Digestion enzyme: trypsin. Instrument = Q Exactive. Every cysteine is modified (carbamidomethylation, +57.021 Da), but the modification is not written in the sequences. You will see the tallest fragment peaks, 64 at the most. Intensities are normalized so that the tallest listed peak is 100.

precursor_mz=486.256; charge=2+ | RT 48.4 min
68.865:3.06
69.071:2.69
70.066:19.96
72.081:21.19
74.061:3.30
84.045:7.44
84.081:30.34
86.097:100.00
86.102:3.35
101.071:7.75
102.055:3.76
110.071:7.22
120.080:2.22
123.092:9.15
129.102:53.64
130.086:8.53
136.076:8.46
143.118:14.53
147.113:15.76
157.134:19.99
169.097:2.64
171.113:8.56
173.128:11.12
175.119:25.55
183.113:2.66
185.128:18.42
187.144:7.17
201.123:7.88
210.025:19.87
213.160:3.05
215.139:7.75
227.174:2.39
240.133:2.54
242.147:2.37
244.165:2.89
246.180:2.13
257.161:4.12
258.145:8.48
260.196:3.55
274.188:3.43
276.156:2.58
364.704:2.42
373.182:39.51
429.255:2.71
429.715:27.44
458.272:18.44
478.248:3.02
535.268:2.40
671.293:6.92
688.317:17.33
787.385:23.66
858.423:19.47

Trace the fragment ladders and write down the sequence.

The precursor appears at m/z 486.256 with charge 2+; its neutral mass is 970.497 Da.

y ions read from the C-terminal end; the starting point is water plus a proton (19.018):
y1 175.119: +156.101 = R
y2 274.188: +99.069 = V
y4 535.268: +261.080 = possibly C(+57.02) + T, or M(+15.99) + N (order not shown)
y5 688.317: +153.049 = H(+15.99)
y6 787.385: +99.068 = V
y7 858.423: +71.038 = A
Mass difference, last y ion to MH+: 113.08 = L/I

Combined: LAVH[Oxidation]<gap 261.080>VR. These steps give only the mass of each gap. Mass does not tell L from I, so L stands for either.

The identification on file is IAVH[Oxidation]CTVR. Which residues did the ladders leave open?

C[Carbamidomethyl]T accounts for the 261.080 gap (calc. 261.078).
Total: 970.502 Da calculated, 970.497 Da from the precursor.

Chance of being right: 90%
Annotation:
* 86.097 = L/I immonium
* 429.715 = y_7²⁺
* 175.119 = y_1
* 787.385 = y_6
* 72.081 = V immonium
* 157.134 = a_2
* 858.423 = y_7
* 185.128 = b_2
* 688.317 = y_5
* 143.118 = int(AV-CO)
* 173.128 = int(TV-CO)
* 171.113 = int(AV)
* 201.123 = int(TV)
* 110.071 = H immonium
* 671.293 = y_5-NH3
* 257.161 = y_2-NH3
* 274.188 = y_2
* 74.061 = T immonium
* 183.113 = int(TV-H2O)
* 535.268 = y_4